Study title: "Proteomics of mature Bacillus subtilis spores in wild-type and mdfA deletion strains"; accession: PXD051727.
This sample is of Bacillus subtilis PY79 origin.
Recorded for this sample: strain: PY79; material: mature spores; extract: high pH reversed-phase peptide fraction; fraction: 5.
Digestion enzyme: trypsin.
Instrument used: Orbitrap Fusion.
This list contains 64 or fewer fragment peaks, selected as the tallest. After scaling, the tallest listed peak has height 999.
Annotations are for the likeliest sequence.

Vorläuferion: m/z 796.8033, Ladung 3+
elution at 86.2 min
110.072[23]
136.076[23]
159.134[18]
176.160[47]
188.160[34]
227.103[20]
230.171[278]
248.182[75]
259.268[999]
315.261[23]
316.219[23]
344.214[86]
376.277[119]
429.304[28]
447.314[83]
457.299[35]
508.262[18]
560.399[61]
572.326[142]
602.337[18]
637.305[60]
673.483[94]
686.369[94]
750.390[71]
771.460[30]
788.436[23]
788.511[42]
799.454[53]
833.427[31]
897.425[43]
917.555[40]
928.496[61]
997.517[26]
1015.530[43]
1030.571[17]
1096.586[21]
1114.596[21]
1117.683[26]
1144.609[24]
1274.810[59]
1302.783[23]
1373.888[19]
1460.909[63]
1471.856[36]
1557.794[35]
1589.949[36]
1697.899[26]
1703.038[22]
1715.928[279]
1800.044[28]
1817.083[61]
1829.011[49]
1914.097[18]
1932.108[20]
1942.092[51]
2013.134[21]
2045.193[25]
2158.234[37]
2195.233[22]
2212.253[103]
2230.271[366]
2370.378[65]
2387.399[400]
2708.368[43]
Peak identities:
y1: 376.277
y2: 447.314
y3: 560.399
y4: 673.483
y5: 788.511
y6: 917.555
y7: 1274.810
y8: 1373.888
y9: 1460.909
y10: 1589.949
y11: 1703.038
y12: 1817.083
y13: 1932.108
y14: 2045.193
b1: 344.214
b2: 457.299
b3: 572.326
b4: 686.369
b5: 799.454
b6: 928.496
b7: 1015.530
b8: 1114.596
b9: 1471.856
b11: 1715.928
b12: 1829.011
b13: 1942.092
b14: 2013.134
y12-NH3: 1800.044
y13-H2O: 1914.097
b7-H2O: 997.517
b8-H2O: 1096.586
a1: 316.219
a2: 429.304
a5: 771.460
int K[+229.1629]ED: 602.337
tag ion: 230.171
Likeliest peptide: [+229.1629]-NLDNIESVK[+229.1629]EDILAK[+229.1629] [confident]
Chemical formula: C97[13C]12H185N22[15N]3O33; Calculated mass: 2387.3880 Da; Mass error: +0.0 ppm; Bond coverage: 14 of 14; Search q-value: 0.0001; Source protein: NADPH-dependent reductase BacG (bacG, P39644); Protein positions: 36-50; Species: Bacillus subtilis